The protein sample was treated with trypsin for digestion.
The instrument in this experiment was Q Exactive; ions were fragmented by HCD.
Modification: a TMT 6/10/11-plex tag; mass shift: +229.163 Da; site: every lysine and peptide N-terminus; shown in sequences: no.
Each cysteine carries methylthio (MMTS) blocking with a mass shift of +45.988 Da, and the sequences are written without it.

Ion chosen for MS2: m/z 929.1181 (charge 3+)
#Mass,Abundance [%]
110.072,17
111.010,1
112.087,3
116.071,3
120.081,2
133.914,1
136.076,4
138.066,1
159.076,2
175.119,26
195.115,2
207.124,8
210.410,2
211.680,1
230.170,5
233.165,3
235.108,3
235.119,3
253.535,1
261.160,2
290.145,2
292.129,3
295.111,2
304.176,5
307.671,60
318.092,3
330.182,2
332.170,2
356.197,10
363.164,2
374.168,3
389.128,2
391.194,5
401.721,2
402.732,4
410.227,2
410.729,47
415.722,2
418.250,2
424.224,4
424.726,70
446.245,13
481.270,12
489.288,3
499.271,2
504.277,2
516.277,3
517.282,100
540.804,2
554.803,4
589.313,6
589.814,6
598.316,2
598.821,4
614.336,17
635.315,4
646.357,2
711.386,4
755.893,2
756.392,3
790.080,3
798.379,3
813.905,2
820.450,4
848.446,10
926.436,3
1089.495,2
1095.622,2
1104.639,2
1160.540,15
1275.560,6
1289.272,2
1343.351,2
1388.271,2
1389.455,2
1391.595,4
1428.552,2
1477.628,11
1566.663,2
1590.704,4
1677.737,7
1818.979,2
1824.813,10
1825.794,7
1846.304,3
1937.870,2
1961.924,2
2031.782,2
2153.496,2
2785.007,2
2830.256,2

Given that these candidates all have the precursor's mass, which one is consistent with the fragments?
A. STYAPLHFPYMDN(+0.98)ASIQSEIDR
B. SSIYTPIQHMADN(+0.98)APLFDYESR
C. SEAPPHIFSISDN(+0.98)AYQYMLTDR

It's C: SEAPPHIFSISDN(+0.98)AYQYMLTDR.

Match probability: 99%
Fragment assignments: {"immonium H": 110.07, "immonium R-NH3": 112.09, "immonium F": 120.08, "immonium Y": 136.08, "y(1)": 175.12, "PH-CO internal": 207.12, "cleaved tag": 230.17, "IF-CO internal": 233.17, "FS internal": 235.11, "PH internal": 235.12, "IF internal": 261.16, "y(2)": 290.15, "YQ internal": 292.13, "YM internal": 295.11, "SDN(+0.98) internal": 318.09, "PPH internal": 332.17, "AYQ internal": 363.16, "y(3)-NH3": 374.17, "SDN(+0.98)A internal": 389.13, "y(3)": 391.19, "b(6)-H2O^2": 415.72, "a(2)": 418.25, "b(6)^2": 424.73, "b(2)": 446.25, "b(7)^2": 481.27, "a(3)": 489.29, "b(3)-H2O": 499.27, "y(4)": 504.28, "b(3)": 517.28, "b(8)^2": 554.80, "b(9)-H2O^2": 589.31, "b(9)-H2O^2 13C": 589.81, "b(9)^2": 598.32, "b(4)": 614.34, "y(5)": 635.32, "b(5)": 711.39, "b(12)^2": 755.89, "b(12)^2 13C": 756.39, "y(6)": 798.38, "a(6)": 820.45, "b(6)": 848.45, "y(7)": 926.44, "y(8)": 1089.50, "y(9)": 1160.54, "y(10)": 1275.56, "y(12)": 1477.63, "y(13)": 1590.70, "y(14)": 1677.74, "y(15)": 1824.81, "y(16)": 1937.87}